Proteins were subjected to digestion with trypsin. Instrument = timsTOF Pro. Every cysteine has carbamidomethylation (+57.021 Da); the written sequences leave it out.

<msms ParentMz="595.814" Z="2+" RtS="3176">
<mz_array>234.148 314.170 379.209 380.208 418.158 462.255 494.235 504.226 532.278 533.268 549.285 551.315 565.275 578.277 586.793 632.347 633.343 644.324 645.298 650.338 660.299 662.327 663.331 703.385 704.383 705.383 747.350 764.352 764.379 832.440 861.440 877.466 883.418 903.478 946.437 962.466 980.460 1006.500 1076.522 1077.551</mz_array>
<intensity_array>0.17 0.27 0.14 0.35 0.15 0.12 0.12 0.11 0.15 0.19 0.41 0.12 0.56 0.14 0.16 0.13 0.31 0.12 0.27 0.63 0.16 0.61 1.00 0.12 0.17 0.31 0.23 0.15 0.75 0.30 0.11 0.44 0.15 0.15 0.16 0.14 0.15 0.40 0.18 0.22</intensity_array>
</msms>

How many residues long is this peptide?
The peptide is 11 residues long.

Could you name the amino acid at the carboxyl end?
Lysine, i.e. K.

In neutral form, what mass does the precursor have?
Evaluating 2 × (m/z − 1.00728) gives 1189.613 Da.

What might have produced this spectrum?
LAELNTSDISK
ID confidence: confident, 99%

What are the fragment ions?
764.379 y_7; 650.338 y_6; 877.466 y_8; 549.285 y_5; 1006.500 y_9; 314.170 b_3; 747.350 y_7-17; 1077.551 y_10; 234.148 y_2; 418.158 internal NTSD; 462.255 y_4

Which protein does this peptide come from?
Small ribosomal subunit protein mS47 (snr1, O74802), residues 249 to 259.

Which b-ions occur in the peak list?
b3.